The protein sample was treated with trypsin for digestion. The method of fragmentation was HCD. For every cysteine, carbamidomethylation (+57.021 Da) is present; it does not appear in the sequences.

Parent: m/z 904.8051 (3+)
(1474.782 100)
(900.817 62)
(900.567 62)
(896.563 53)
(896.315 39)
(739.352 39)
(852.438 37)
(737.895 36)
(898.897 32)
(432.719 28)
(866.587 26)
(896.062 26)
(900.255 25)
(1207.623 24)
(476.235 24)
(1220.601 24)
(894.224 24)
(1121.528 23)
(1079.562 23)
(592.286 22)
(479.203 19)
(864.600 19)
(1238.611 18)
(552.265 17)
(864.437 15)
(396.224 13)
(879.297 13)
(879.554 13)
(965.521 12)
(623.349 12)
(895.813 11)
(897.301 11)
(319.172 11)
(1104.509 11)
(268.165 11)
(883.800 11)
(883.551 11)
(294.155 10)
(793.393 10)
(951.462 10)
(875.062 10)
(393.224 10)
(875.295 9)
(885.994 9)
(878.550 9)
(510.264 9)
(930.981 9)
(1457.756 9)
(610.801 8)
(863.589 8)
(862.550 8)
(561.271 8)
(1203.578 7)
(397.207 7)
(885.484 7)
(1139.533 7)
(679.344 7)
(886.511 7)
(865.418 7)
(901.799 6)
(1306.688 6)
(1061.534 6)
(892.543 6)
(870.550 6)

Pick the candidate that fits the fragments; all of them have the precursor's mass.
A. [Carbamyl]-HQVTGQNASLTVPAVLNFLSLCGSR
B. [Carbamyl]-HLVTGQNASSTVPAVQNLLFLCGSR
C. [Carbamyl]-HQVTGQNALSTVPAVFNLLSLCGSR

[Carbamyl]-HLVTGQNASSTVPAVQNLLFLCGSR (B). Ion types: b and y; matched: 3 for A, 21 for B and 4 for C.

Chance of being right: 99%
Fragment matches: 268.165: internal-VPA | 294.155: b2 | 319.172: y3 | 393.224: b3 | 396.224: internal-PAVQ | 432.719: b8(2+) | 476.235: b9(2+) | 479.203: y4 | 510.264: internal-PAVQN | 561.271: b11-H2O(2+) | 592.286: y5 | 610.801: b12-H2O(2+) | 623.349: internal-PAVQNL | 737.895: y13(2+) | 739.352: y6 | 793.393: b7 | 852.438: y7 | 864.437: b8 | 930.981: b18(2+) | 951.462: b9 | 965.521: y8 | 1079.562: y9 | 1121.528: b11-H2O | 1139.533: b11 | 1207.623: y10 | 1220.601: b12-H2O | 1238.611: b12 | 1306.688: y11 | 1457.756: y13-NH3 | 1474.782: y13